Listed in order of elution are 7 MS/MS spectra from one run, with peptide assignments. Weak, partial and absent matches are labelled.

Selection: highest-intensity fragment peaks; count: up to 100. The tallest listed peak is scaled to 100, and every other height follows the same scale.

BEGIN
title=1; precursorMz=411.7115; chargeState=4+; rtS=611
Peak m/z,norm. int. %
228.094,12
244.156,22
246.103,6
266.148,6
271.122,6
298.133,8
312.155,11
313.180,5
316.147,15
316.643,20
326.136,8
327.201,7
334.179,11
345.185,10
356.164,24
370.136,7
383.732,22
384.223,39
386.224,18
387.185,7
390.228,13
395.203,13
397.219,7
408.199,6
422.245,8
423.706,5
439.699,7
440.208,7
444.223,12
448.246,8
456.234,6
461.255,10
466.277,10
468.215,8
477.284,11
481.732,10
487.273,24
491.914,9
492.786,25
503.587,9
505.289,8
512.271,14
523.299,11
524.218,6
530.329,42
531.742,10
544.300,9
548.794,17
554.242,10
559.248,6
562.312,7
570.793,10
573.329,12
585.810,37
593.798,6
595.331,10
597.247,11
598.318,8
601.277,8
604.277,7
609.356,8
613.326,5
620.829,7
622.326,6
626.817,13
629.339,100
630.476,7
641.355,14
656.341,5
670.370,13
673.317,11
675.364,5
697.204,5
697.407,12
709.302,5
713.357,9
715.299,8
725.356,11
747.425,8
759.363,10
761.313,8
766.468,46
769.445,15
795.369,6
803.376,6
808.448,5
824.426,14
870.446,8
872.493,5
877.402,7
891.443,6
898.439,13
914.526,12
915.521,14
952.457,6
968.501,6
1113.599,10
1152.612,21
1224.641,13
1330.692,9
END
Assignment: VESASGEAFHVGKTPK 0.90
Theoretical neutral mass: 1642.8315 Da | Explained intensity: 33% | Cleavages seen: 7 of 15
Assignments: 530.329 -> y5, 766.468 -> y7, 383.732 -> y7++, 492.786 -> y9++, 1113.599 -> y10, 585.810 -> y11++, 629.339 -> y12++, 316.147 -> b3, 387.185 -> b4, 327.201 -> y3-H2O, 548.794 -> y10-NH3++, 1152.612 -> y11-H2O, 620.829 -> y12-NH3++, 656.341 -> y13-NH3++, 384.223 -> GKTP internal

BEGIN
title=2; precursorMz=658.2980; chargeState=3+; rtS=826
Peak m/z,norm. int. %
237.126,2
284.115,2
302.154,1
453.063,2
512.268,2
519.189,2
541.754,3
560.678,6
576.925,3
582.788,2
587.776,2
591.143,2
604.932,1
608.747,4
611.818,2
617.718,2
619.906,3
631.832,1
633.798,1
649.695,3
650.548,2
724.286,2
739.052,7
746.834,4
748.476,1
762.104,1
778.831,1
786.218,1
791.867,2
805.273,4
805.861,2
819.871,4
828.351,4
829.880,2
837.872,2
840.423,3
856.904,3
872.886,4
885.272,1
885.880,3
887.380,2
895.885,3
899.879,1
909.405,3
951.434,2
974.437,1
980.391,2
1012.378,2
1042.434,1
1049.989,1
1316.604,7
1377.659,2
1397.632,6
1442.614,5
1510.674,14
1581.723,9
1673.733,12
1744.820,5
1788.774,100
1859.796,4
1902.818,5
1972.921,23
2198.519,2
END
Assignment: AIDYDEDEDGRPKVHVD 0.30 or other 0.70
Assignments: 633.798 -> y11++, 1510.674 -> y13, 1673.733 -> y14, 1788.774 -> y15, 951.434 -> y16++, 1377.659 -> y12-H2O, 746.834 -> y13-H2O++, 885.880 -> y15-H2O++

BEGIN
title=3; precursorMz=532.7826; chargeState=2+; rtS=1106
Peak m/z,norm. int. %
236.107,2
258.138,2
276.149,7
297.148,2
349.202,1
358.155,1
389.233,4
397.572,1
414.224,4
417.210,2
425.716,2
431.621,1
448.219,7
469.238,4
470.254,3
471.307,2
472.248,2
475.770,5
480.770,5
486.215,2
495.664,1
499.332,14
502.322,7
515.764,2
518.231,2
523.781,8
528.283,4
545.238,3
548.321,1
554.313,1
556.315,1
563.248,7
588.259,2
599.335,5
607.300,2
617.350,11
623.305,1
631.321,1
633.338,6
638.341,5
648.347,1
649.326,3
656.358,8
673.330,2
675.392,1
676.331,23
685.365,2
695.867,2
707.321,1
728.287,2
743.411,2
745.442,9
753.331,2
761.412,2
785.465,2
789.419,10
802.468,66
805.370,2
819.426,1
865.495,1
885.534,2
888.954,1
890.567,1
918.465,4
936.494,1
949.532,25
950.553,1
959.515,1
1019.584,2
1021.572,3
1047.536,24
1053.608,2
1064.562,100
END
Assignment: DFGKDLIEK 0.99
Theoretical neutral mass: 1063.5550 Da | Explained intensity: 64% | Cleavages seen: 8 of 8 | Taxon: Sus scrofa
Assignments: 389.233 -> y3, 502.322 -> y4, 617.350 -> y5, 745.442 -> y6, 802.468 -> y7, 949.532 -> y8, 448.219 -> b4, 563.248 -> b5, 676.331 -> b6, 789.419 -> b7, 918.465 -> b8, 599.335 -> y5-H2O, 545.238 -> b5-H2O, 523.781 -> parent-H2O++, 1064.562 -> parent

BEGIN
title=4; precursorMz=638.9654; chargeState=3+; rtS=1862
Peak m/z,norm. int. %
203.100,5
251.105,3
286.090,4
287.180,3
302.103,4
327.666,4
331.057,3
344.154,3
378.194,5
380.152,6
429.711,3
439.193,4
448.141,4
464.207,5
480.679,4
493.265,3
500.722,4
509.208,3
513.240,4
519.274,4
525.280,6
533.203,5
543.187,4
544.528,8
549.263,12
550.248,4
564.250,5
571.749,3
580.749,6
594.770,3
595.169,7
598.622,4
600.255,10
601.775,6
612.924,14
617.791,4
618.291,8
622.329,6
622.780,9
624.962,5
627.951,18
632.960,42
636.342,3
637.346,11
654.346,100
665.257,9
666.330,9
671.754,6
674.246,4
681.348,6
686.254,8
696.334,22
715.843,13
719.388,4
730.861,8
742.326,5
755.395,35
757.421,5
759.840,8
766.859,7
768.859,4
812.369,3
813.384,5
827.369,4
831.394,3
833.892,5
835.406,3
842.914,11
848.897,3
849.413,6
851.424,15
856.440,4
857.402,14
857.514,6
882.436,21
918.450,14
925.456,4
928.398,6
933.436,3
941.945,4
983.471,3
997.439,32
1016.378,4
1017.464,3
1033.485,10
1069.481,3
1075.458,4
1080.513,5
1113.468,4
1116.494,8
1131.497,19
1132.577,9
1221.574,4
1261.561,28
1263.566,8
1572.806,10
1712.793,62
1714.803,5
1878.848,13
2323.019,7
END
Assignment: GKFTDFWDYTPKPEPS 0.90
Theoretical neutral mass: 1913.8836 Da | Explained intensity: 42% | Cleavages seen: 7 of 15 | Taxon: Sus scrofa
Assignments: 203.100 -> y2, 654.346 -> y6, 755.395 -> y7, 378.194 -> y7++, 918.450 -> y8, 1033.485 -> y9, 549.263 -> b5, 696.334 -> b6, 997.439 -> b8, 580.749 -> b9++, 1261.561 -> b10, 1712.793 -> b14, 636.342 -> y6-H2O, 601.775 -> y10-NH3++, 571.749 -> b9-H2O++, 632.960 -> parent-H2O+++

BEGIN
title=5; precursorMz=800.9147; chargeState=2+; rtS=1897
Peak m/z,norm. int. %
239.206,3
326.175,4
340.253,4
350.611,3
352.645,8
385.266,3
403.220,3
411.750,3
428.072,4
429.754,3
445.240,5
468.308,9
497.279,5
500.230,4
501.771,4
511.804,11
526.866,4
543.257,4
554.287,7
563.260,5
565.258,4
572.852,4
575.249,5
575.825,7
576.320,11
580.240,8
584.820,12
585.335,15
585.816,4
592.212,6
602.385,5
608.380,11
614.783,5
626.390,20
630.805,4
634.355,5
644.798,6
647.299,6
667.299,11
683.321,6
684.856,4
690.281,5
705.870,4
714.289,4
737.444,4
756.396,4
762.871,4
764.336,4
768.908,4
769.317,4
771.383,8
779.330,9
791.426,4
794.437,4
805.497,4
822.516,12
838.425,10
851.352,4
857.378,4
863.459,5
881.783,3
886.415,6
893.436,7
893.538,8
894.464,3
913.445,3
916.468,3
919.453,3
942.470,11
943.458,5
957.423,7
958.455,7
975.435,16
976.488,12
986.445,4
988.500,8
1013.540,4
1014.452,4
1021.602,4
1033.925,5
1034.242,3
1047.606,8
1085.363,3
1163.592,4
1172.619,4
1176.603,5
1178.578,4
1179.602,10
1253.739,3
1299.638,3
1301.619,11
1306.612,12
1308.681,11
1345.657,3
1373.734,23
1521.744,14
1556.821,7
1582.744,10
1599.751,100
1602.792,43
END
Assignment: ILLQGTPVAQM(ox)VEDA 0.75 or other 0.25
Assignments: 779.330 -> y7, 975.435 -> y9, 340.253 -> b3, 626.390 -> b6, 822.516 -> b8, 893.538 -> b9, 1021.602 -> b10, 690.281 -> y6-H2O, 957.423 -> y9-H2O, 608.380 -> b6-H2O, 805.497 -> b8-NH3

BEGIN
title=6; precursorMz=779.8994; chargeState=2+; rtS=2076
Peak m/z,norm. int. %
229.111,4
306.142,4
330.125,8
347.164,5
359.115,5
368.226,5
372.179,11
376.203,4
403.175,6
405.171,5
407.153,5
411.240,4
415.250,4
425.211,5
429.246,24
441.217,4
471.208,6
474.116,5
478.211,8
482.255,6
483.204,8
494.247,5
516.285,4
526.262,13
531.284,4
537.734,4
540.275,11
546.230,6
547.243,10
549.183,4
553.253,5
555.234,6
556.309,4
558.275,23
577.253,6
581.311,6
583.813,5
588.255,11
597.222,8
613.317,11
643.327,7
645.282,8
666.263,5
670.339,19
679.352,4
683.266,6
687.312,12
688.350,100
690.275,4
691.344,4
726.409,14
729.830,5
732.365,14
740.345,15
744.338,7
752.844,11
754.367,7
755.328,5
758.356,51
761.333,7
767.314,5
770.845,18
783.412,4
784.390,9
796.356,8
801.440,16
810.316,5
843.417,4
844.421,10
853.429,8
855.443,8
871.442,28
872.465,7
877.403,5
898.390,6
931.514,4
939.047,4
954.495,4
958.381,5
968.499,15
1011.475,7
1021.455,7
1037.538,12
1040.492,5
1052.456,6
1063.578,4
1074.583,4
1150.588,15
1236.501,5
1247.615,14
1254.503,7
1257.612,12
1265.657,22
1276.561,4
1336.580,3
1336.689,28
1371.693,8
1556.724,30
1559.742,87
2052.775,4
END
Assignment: SVELEEALPLTTAEG 0.90
Theoretical neutral mass: 1557.7774 Da | Explained intensity: 37% | Cleavages seen: 6 of 14 | Taxon: Sus scrofa
Assignments: 478.211 -> y5, 688.350 -> y7, 801.440 -> y8, 872.465 -> y9, 558.275 -> b5, 687.312 -> b6, 758.356 -> b7, 871.442 -> b8, 968.499 -> b9, 670.339 -> y7-H2O, 783.412 -> y8-H2O, 540.275 -> b5-H2O, 740.345 -> b7-H2O, 853.429 -> b8-H2O, 1063.578 -> b10-H2O, 1265.657 -> b12-H2O, 1336.689 -> b13-H2O, 372.179 -> ELE internal, 613.317 -> PLTTAE internal

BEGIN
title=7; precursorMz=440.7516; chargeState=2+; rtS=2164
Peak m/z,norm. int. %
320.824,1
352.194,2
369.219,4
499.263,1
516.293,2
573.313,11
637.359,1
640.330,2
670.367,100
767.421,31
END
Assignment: IPPGFPPR 0.99
Theoretical neutral mass: 879.4967 Da | Explained intensity: 94% | Cleavages seen: 4 of 7
Assignments: 516.293 -> y4, 573.313 -> y5, 670.367 -> y6, 767.421 -> y7, 352.194 -> y3-NH3, 499.263 -> y4-NH3

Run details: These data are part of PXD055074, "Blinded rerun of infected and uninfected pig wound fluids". Sample: Sus scrofa domesticus. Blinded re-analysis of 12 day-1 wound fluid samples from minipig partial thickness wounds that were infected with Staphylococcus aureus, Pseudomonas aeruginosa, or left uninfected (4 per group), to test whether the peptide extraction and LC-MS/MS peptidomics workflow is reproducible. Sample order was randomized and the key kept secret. Sample conditions: material: wound fluid from dressing; time: 24 hours post infection (day 1); extract: endogenous peptides (30 kDa filtrate). Enzyme: trypsin. Measured on timsTOF HT.